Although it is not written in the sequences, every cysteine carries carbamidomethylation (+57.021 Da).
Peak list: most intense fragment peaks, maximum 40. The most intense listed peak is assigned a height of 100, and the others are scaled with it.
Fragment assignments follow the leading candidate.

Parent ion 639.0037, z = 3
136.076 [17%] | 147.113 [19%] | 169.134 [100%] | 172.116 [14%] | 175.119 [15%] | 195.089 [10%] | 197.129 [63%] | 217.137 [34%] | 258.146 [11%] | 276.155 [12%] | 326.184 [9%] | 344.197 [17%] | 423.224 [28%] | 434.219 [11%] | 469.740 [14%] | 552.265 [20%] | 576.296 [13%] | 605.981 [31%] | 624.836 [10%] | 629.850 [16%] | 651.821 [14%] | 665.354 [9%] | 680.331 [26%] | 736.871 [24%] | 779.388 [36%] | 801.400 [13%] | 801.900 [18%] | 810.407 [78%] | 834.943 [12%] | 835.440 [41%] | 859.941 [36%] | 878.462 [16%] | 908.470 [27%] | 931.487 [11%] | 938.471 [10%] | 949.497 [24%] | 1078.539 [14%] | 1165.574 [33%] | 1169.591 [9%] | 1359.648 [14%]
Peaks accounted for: y1 147.113, a2 169.134, internal GH 195.089, b2 197.129, y2-H2O 258.146, y2 276.155, internal PVF 344.197, y3 423.224, y4 552.265, y16^3+ 605.981, y11^2+ 651.821, y5 665.354, y12^2+ 680.331, y13^2+ 736.871, y6 779.388, y14-H2O^2+ 801.400, y14-NH3^2+ 801.900, y14^2+ 810.407, y15^2+ 859.941, y7 878.462, y16^2+ 908.470, y8-H2O 931.487, y8 949.497, y9 1078.539, y10 1165.574, y12 1359.648
Putative peptide: VPVFIGHSEAVNIEFEK 99%
Error: +0.3 ppm; From protein: Aspartate-semialdehyde dehydrogenase (asd, A0ABX6EF41); Observed mass: 1913.989 Da; Order not fixed by the main ion series: none

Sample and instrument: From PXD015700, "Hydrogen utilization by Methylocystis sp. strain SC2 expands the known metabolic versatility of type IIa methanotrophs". Organism(s): Methylocystis hydrogenophila. Experimental condition: strain: SC2; material: cells. The digest was prepared with trypsin. Source instrument: Q Exactive.